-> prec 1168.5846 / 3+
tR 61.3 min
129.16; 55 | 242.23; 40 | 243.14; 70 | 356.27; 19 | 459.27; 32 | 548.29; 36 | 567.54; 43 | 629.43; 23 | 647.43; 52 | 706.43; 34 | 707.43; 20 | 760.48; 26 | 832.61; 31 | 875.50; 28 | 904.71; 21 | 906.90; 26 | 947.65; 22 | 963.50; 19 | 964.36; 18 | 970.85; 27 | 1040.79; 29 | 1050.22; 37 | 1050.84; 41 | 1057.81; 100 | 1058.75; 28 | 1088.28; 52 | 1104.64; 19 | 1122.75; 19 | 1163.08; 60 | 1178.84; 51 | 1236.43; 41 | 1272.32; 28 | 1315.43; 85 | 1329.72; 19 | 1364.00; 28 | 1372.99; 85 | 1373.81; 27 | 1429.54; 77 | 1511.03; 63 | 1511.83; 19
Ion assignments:
548.29,y4
567.54,y8^2
1329.72,y10
1057.81,y17^2
1178.84,y19^2
1236.43,y20^2
1315.43,y22^2
1372.99,y23^2
1429.54,y24^2
1511.03,y25^2
1050.22,y26^3
243.14,b2
356.27,b3
647.43,b5
760.48,b6
875.50,b7
1088.28,b19^2
129.16,y1-18
459.27,y3-18
629.43,b5-18 or y15-18^3
1364.00,y23-18^2 or y23-17^2
Candidates:
  LEIKYIDSADLEPITSQEEPVRYHEAW(ox)QK (40%)
Measured neutral mass: 3502.732 Da

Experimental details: The sample was taken from Homo sapiens. Conditions of this sample: strain: HEK293T; material: cells; extract: GFP-Trap immunoprecipitate, on-bead tryptic digest. Cleaved with trypsin. The spectra come from Orbitrap Fusion, and fragmentation was by HCD. Fragment m/z values are accurate only to about 0.5.